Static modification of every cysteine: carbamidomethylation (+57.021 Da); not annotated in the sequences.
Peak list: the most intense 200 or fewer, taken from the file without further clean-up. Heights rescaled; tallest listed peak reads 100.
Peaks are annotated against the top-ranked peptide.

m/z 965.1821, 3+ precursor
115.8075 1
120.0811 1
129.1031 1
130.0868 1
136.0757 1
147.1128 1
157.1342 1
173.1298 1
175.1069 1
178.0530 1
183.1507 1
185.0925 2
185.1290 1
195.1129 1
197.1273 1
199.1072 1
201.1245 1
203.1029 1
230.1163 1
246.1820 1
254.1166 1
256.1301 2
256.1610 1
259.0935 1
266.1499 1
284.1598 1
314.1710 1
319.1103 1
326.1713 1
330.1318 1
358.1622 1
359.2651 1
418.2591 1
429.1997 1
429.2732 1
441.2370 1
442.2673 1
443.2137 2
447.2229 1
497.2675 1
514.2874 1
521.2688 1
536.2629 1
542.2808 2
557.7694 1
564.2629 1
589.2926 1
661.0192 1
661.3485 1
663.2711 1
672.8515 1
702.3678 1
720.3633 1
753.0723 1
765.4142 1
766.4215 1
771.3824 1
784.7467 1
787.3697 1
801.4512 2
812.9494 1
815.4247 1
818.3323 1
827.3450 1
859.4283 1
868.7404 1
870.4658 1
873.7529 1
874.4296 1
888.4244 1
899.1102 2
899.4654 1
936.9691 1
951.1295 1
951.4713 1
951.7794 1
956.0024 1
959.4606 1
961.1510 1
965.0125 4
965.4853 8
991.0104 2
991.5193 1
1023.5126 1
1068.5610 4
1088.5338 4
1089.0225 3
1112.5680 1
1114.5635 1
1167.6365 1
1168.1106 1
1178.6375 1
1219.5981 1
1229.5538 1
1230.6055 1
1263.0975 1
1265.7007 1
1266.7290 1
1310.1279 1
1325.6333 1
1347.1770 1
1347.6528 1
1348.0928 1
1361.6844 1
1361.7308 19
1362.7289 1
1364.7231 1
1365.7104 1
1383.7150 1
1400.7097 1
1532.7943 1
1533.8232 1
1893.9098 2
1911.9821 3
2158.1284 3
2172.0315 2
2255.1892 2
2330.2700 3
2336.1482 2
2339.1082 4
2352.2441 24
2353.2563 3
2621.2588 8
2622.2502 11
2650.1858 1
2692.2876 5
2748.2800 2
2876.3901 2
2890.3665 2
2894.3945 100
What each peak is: y1 +K = 147.1128 | y4 +PPT = 442.2673 | y10 = 1068.5610 | y11 +V = 1167.6365 | y13 +PP = 1361.7308 | y15^2+ +PA = 765.4142 | y21 = 2158.1284 | y22 +P = 2255.1892 | y23 +P = 2352.2441 | b2 +LA = 185.1290 | b3 +E = 314.1710 | b4 +E = 443.2137 | b5 +V = 542.2808 | b15 = 1532.7943 | y1-H2O = 129.1031 | y1-NH3 = 130.0868 | y13-NH3^2+ = 672.8515 | y16-H2O^2+ = 812.9494 | y23-NH3^2+ = 1168.1106 | b8-H2O = 815.4247 | a2 = 157.1342 | a5 = 514.2874 | PAP internal = 266.1499 | EVP internal = 326.1713 | AEE internal = 330.1318 | EEV internal = 358.1622 | AEEV internal = 429.1997 | y13 iso1 = 1362.7289 | y23 iso1 = 2353.2563
Candidates, best first:
* LAEEVPPPPEGLIPAPPVPETTPTPPTK, carrying a sodium ion in place of a proton (+21.982 Da) at an undetermined site: 40%
* none of these: 60%

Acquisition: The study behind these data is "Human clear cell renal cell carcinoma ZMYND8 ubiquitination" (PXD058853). The analysed material came from Homo sapiens. Experimental condition: strain: HEK293T; material: cell lysate immunoprecipitate; genotype: overexpression of tagged ZMYND8, ubiquitin and SPOP. The proteins had been digested by trypsin. MS used: LTQ Orbitrap Elite. The software merged each recognised isotope cluster into one peak at charge 1.